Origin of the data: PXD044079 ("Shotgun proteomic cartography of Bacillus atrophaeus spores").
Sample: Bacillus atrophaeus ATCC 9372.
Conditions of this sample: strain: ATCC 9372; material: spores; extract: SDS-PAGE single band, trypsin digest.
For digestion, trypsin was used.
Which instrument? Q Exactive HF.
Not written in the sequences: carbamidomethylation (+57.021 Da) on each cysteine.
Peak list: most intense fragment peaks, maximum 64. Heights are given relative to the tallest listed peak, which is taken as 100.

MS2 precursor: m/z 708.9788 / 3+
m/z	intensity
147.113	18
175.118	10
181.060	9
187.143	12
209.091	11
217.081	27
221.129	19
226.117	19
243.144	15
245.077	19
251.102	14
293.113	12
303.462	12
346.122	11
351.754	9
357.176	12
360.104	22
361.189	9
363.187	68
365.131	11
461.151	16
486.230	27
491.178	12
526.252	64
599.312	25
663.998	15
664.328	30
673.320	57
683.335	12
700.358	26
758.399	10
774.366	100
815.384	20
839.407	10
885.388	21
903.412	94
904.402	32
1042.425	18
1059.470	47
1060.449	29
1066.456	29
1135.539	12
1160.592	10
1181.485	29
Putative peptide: NKNELTDEDYETFYSEK
Assignment confidence: very high
Modified residues: none; Elemental formula: C92H133N21O37; Mass error: -1.2 ppm; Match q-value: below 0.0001; From protein: Chaperone protein HtpG (htpG, A0ABN3ZK14); Protein positions: 242-258; Taxon: Bacillus atrophaeus; Precursor neutral mass: 2123.915 Da; Order not shown by the fragments: N1-K2, N3-E4, S15-E16
What each peak is:
* 774.366 = y6
* 903.412 = y7
* 363.187 = y3
* 526.252 = y4
* 673.320 = y5
* 1059.470 = b9
* 1181.485 = y9
* 1066.456 = y8
* 486.230 = b4
* 217.081 = internal TD
* 700.358 = b6
* 599.312 = b5
* 360.104 = internal DED
* 885.388 = y7-H2O
* 815.384 = b7
* 245.077 = internal DE
* 226.117 = b2-NH3
* 1042.425 = b9-NH3
* 147.113 = y1
* 461.151 = internal TDED
* 243.144 = b2
* 251.102 = internal YS
* 683.335 = b6-NH3
* 293.113 = internal YE
* 357.176 = internal NEL
* 346.122 = internal TDE